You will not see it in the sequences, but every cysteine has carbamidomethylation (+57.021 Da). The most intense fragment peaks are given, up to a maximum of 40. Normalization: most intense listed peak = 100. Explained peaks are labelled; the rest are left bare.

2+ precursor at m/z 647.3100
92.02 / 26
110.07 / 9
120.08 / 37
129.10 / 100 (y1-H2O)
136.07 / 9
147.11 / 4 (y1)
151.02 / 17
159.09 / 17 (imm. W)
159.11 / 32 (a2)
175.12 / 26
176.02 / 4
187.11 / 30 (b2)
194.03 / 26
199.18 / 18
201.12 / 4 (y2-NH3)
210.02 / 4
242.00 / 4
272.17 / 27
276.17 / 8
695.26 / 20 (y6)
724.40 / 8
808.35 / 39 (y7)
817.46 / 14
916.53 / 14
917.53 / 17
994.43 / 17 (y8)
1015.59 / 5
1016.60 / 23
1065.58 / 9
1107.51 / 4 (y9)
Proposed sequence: SVLWLCSDDAK
Conf.: secure
Chemical formula: C56H88N14O19S
Theoretical neutral mass: 1292.6071 Da
Mass error: -1.3 ppm
Matched intensity: 47%
Protein match: Oxidoreductase, short chain dehydrogenase/reductase family (PP_1946, Q88LI6)
Organism: Pseudomonas putida
Precursor neutral mass: 1292.605 Da
Residues the ladder does not order: S1-V2, C6-A10

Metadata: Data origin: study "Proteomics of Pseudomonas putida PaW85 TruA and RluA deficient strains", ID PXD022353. Species of origin: Pseudomonas putida KT2440. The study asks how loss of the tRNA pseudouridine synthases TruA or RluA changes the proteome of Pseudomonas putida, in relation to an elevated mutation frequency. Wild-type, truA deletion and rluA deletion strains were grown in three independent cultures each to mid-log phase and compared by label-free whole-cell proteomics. Sample conditions: strain: PaW85 (KT2440 isogenic); material: whole cells; genotype: truA deletion; medium: M9 glucose + casamino acids; time: mid-log phase. The sample was digested using trypsin. The spectra were recorded on LTQ Orbitrap XL.